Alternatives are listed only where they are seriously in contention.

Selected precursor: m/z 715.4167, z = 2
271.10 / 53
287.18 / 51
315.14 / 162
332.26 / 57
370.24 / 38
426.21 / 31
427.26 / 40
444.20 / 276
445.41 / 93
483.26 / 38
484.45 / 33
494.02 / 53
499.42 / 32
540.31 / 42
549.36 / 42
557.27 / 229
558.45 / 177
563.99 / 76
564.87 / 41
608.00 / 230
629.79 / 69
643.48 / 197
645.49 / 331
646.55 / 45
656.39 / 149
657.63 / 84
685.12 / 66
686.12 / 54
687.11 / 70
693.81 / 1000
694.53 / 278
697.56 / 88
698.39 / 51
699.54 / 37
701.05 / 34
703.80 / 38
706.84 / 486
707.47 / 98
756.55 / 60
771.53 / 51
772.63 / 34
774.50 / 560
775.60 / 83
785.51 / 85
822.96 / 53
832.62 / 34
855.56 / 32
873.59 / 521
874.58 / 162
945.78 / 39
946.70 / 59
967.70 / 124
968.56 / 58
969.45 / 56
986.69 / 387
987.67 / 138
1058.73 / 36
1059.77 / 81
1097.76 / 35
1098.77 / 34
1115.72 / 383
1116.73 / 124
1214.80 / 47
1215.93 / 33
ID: [+43.0058]-TAVELVESLLGKK (prob. 90%)
Modifications: carbamylation on the N-terminus; Calculated monoisotopic mass: 1428.8188 Da; Error: +0.0 ppm; Explained intensity: 65%; Bonds covered: 10 of 12; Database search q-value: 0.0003; Protein match: Arginase (rocF, P39138); Order not fixed by the main ion series: G11-K13
Labelled peaks:
271.10 / 53 "none"
287.18 / 51 "a3+"
315.14 / 162 "b3+"
332.26 / 57 "y3+"
370.24 / 38 "none"
426.21 / 31 "b4-H2O+"
427.26 / 40 "none"
444.20 / 276 "b4+"
445.41 / 93 "y4+"
483.26 / 38 "none"
484.45 / 33 "none"
494.02 / 53 "y9++"
499.42 / 32 "none"
540.31 / 42 "none"
549.36 / 42 "none"
557.27 / 229 "b5+"
558.45 / 177 "y5+"
563.99 / 76 "none"
564.87 / 41 "none"
608.00 / 230 "y11++"
629.79 / 69 "none"
643.48 / 197 "y12++"
645.49 / 331 "y6+"
646.55 / 45 "y6+ isotope"
656.39 / 149 "b6+"
657.63 / 84 "none"
685.12 / 66 "none"
686.12 / 54 "none"
687.11 / 70 "none"
693.81 / 1000 "none"
694.53 / 278 "none"
697.56 / 88 "none"
698.39 / 51 "none"
699.54 / 37 "none"
701.05 / 34 "none"
703.80 / 38 "none"
706.84 / 486 "precursor-H2O++"
707.47 / 98 "none"
756.55 / 60 "y7-H2O+"
771.53 / 51 "none"
772.63 / 34 "none"
774.50 / 560 "y7+"
775.60 / 83 "y7+ isotope"
785.51 / 85 "b7+"
822.96 / 53 "none"
832.62 / 34 "none"
855.56 / 32 "y8-H2O+"
873.59 / 521 "y8+"
874.58 / 162 "y8+ isotope"
945.78 / 39 "none"
946.70 / 59 "none"
967.70 / 124 "b9-H2O+"
968.56 / 58 "b9-H2O+ isotope"
969.45 / 56 "none"
986.69 / 387 "y9+"
987.67 / 138 "y9+ isotope"
1058.73 / 36 "none"
1059.77 / 81 "none"
1097.76 / 35 "y10-H2O+"
1098.77 / 34 "none"
1115.72 / 383 "y10+"
1116.73 / 124 "y10+ isotope"
1214.80 / 47 "y11+"
1215.93 / 33 "y11+ isotope"

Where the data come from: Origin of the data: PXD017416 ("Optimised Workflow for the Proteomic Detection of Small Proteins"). This one is from Bacillus subtilis subsp. subtilis str. 168. Conditions of this sample: strain: 168 trp+; material: cells; extract: Lys-C digest; method: LTQ Orbitrap Elite, CID. The peptide ions were fragmented by CID. Expect fragment mass errors of up to 0.5 m/z.